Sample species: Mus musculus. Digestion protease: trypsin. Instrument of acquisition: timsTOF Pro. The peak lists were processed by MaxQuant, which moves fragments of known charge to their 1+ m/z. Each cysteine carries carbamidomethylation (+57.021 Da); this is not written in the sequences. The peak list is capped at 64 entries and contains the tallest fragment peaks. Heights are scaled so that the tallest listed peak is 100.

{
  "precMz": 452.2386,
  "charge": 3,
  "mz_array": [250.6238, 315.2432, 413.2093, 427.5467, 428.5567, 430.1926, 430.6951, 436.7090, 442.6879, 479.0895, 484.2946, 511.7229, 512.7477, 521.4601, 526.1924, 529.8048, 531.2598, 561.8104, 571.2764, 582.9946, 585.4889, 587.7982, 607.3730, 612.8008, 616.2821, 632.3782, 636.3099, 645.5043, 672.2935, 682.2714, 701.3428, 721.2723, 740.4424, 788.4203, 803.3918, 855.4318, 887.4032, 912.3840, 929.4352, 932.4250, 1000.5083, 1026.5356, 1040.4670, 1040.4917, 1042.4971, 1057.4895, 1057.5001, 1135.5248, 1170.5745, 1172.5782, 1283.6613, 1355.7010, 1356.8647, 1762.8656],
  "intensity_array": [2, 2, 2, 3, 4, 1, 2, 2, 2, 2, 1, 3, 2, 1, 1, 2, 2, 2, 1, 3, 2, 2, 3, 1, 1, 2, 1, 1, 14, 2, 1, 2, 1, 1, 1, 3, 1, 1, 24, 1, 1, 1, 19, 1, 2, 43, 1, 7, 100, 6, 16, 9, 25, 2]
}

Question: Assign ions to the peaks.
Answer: y4++ at 250.6238, y3 at 413.2093, y11+++ at 428.5567, internal GK[Lactyl]GD at 430.1926, y7++ at 436.7090, y6 at 672.2935, y8 at 929.4352, y9-NH3 at 1040.4670, y9 at 1057.4895, y10 at 1170.5745, y11 at 1283.6613

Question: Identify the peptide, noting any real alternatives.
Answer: ALLQGK[Lactyl]GDSEHK
How sure: fairly high, 90%